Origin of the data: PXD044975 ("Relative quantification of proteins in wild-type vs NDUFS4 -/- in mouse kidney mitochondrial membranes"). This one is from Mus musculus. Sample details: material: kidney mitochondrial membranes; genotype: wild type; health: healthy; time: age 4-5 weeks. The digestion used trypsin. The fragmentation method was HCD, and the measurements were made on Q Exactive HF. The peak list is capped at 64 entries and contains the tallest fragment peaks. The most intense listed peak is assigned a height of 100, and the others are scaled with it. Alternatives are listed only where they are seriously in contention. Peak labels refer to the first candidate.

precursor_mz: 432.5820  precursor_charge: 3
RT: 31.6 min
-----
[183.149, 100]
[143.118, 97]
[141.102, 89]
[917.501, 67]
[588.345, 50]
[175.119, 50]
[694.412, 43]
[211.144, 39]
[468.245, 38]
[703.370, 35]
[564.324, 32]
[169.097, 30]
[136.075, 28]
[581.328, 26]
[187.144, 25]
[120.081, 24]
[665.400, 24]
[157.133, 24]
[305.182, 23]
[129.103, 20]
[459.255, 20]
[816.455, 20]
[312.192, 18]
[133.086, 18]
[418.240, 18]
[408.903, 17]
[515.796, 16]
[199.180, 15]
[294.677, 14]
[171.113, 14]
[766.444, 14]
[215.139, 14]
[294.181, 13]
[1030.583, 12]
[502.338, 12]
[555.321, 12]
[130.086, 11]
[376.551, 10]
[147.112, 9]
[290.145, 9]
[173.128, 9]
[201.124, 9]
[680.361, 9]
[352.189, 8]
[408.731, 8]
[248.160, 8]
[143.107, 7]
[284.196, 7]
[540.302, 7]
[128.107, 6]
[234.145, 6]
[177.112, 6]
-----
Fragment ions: a2 (141.102), y8 (917.501), y5 (588.345), y1 (175.119), y6 (703.370), y10++ (564.324), b2 (169.097), y8++ (459.255), y7 (816.455), int. PLT (312.192), y3 (418.240), y11+++ (408.903), y9++ (515.796), y5++ (294.677), int. PLT-H2O (294.181), y9 (1030.583), y10-H2O++ (555.321), y10+++ (376.551), y2 (290.145), y6++ (352.189), y7++ (408.731), int. PLTLD (540.302)
Candidate: APPLTLDGIKDR
Match confidence: 99%
Calculated monoisotopic mass: 1294.7245 Da; Precursor mass error: -0.3 ppm; Share of listed intensity explained: 45%; Protein match: Acyl carrier protein, mitochondrial (Ndufab1, Q9CR21); Precursor neutral mass: 1294.724 Da